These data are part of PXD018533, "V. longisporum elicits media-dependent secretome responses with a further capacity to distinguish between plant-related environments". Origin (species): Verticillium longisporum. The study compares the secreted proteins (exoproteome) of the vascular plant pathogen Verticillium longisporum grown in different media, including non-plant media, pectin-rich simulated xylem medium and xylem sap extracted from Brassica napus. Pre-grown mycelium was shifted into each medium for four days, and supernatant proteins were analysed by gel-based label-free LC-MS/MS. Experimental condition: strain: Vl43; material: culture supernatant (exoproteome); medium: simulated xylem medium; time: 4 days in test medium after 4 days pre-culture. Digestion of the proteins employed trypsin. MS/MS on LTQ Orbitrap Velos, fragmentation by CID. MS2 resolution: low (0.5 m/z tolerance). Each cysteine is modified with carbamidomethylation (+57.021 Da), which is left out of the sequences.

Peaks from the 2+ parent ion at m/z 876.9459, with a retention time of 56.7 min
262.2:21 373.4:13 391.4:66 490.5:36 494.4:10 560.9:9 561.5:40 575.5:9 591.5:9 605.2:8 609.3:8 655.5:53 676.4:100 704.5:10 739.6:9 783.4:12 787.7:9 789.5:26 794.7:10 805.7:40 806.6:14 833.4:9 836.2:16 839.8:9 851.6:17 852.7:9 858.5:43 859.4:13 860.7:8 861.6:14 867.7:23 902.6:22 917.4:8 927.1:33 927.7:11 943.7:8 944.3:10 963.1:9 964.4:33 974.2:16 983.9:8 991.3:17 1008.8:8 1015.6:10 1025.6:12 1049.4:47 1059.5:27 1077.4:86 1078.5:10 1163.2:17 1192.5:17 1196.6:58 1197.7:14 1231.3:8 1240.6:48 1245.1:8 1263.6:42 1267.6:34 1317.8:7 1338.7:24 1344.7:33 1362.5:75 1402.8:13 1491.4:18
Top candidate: VVDTAAFM[Oxidation]LIDAVESR - 99%
Mods: oxidation on M8 | Chemical formula: C76H125N19O26S | Calculated mass: 1751.8764 Da | Order not shown by the fragments: V1-T4, S15-R16
Ion assignments: y2 = 262.2 | y3 = 391.4 | y4 = 490.5 | y5 = 561.5 | y6 = 676.4 | y7 = 789.5 | y8 = 902.6 | y9 = 1049.4 | y10 = 1196.6 | y11 = 1267.6 | y12 = 1338.7 | b7 = 704.5 | b8 = 851.6 | b9 = 964.4 | b10 = 1077.4 | b11 = 1192.5 | b12 = 1263.6 | b13 = 1362.5 | b8-18 = 833.4 | b10-18 = 1059.5 | b13-18 = 1344.7 | b8 isotope = 852.7 | b10 isotope = 1078.5 | y10 isotope = 1197.7